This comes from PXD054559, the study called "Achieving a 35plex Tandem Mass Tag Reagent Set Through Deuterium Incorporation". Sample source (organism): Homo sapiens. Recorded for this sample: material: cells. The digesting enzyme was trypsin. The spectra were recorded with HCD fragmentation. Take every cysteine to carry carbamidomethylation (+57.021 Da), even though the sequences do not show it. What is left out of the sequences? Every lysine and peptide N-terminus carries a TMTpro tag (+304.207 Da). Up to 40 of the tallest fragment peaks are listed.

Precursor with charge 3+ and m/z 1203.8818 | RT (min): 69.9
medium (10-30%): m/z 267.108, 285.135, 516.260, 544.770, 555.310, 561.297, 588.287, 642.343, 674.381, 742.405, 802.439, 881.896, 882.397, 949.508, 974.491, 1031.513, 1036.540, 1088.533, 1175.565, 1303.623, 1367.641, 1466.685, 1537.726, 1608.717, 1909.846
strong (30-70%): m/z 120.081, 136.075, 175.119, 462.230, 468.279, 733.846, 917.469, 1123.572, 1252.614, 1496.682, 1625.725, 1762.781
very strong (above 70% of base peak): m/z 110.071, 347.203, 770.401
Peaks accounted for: 175.119: y1, 347.203: y3, 462.230: y4, 561.297: y5, 674.381: y6, 802.439: y7, 949.508: y8, 1036.540: y9, 1123.572: y10, 1252.614: y11, 1367.641: y12, 1496.682: y13, 1625.725: y14, 1762.781: y15, 881.896: y15++, 1909.846: y16, 468.279: b1, 555.310: b2, 642.343: b3, 770.401: b4, 917.469: b5, 974.491: b6, 1031.513: b7, 1088.533: b8, 1175.565: b9, 1303.623: b10, 1466.685: b11, 1537.726: b12, 742.405: a4, 267.108: internal HE, 285.135: internal FH, 110.071: imm(H), 120.081: imm(F), 136.075: imm(Y), 882.397: y15++ M+1
Rank 1: YSSQFGGGSQYAYFHEEDESSFQLVDTAR (prob. 0.99)
Molecular formula: C154[13C]7H226N38[15N]2O55
Matched intensity: 92%
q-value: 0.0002
Organism: Homo sapiens
Precursor neutral mass: 3608.624 Da
Order not shown by the fragments: T27-A28